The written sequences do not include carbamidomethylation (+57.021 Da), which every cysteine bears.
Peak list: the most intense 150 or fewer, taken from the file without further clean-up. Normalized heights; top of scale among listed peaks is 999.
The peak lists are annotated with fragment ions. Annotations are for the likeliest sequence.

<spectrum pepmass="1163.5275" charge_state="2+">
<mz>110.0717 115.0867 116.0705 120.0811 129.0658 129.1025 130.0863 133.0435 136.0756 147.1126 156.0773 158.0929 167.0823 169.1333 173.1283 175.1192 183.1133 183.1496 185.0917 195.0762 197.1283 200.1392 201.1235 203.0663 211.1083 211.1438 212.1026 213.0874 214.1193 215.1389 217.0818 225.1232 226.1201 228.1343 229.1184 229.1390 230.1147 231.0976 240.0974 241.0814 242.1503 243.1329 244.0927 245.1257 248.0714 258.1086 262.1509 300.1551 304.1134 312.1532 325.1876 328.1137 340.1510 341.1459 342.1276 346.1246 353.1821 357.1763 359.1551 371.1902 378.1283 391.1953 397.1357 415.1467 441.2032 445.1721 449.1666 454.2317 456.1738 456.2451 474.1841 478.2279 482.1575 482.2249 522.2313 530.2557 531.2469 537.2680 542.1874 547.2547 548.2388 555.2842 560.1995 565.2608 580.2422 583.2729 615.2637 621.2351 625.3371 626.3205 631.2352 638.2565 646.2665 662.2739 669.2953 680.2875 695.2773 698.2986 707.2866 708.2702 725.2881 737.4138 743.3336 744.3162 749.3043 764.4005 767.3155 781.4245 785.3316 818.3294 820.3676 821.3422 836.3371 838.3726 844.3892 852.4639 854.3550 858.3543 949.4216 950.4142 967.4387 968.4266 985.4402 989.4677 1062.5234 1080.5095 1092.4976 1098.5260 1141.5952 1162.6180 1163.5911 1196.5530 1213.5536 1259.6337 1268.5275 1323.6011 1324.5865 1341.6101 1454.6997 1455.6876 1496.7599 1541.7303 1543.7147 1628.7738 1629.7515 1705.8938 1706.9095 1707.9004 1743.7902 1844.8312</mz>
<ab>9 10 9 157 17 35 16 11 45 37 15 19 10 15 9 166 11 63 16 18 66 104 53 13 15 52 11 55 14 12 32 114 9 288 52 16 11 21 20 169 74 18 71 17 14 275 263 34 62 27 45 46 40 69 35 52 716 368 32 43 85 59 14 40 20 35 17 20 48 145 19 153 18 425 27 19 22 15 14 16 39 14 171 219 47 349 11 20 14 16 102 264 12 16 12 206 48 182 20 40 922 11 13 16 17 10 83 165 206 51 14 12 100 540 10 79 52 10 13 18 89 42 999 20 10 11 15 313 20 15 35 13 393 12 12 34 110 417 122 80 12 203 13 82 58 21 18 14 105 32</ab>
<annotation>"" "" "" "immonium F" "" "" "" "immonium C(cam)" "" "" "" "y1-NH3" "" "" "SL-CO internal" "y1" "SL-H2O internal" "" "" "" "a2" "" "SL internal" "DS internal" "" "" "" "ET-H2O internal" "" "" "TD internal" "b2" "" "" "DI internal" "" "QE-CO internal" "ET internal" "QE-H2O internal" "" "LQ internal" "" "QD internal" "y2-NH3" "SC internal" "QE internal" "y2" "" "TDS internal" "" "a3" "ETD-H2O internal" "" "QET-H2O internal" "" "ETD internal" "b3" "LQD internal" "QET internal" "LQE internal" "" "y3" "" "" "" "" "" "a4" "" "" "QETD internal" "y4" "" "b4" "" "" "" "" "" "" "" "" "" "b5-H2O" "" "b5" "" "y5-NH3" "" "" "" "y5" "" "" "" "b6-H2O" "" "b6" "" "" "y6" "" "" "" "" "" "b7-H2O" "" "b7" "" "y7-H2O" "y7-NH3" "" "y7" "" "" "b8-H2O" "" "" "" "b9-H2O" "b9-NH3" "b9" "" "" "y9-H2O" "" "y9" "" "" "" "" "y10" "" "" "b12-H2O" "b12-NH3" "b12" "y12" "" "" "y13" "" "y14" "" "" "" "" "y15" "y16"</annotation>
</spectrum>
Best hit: [-17.0265]-QLQETDSSLQDIFLSCSESR
Confidence: 0.99
Error: -1.1 ppm
Matched intensity: 75%
Bond coverage: 18 of 19
Observed mass: 2325.040 Da
Residues the ladder does not order: Q1-L2

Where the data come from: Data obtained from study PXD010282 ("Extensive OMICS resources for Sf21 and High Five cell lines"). Species listed for the study: Spodoptera frugiperda and Trichoplusia ni. Digestion: trypsin. The software merged each recognised isotope cluster into one peak at charge 1.